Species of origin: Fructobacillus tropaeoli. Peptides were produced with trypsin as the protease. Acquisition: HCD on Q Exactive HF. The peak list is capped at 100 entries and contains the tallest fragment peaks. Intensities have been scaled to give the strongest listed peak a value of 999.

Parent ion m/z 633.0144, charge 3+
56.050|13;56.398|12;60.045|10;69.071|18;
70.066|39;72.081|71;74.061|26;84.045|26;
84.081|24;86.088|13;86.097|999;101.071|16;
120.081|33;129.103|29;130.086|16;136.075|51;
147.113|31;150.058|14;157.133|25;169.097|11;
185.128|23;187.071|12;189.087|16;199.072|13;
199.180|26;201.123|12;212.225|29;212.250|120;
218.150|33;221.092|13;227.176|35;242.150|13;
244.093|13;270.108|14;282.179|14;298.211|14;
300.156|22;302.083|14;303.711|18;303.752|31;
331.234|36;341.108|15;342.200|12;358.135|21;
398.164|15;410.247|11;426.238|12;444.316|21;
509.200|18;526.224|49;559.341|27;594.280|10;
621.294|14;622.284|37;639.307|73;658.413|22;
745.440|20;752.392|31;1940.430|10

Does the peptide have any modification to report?
No reportable modification.

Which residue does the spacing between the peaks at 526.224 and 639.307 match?
The separation is 113.083, consistent with leucine or isoleucine (L/I) at residue mass 113.084.

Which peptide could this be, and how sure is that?
QDNPAIILADTSVDILAK
Assignment confidence: confident, 99%
Other possibilities: none in contention

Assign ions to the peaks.
y1 = 147.11 | y1++ = 74.06 | y2 = 218.15 | y3 = 331.23 | y4 = 444.32 | y5 = 559.34 | y6 = 658.41 | y7 = 745.44 | b2 = 244.09 | b3 = 358.14 | b5 = 526.22 | b6 = 639.31 | b7 = 752.39 | y1-H2O = 129.10 | y1-NH3 = 130.09 | y2-NH3 = 201.12 | b3-NH3 = 341.11 | b5-NH3 = 509.20 | b6-H2O = 621.29 | b6-NH3 = 622.28 | a1 = 101.07 | AI-CO internal = 157.13 | PA internal = 169.10 | AI internal = 185.13 | AD internal = 187.07 | TS internal = 189.09 | II-CO internal = 199.18 | II internal = 227.18 | PAI internal = 282.18 | AII internal = 298.21 | LAD internal = 300.16 | DIL internal = 342.20 | DNPA internal = 398.16 | S immonium = 60.05 | P immonium = 70.07 | V immonium = 72.08 | Q-NH3 immonium = 84.05 | K-NH3 immonium = 84.08 | L/I immonium = 86.10

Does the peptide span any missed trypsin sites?
The peptide contains none.

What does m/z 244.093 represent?
m/z 244.093 is identified as b2, representing the first 2 residues (QD), charge 1+.

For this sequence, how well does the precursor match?
Calc. m/z 633.0141, error +0.5 ppm.

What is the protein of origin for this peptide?
Phosphatidylethanolamine-binding protein (PEBP) family (PEBP) (FTRO_0080480, A0A3F3H4S0), residues 164 to 181.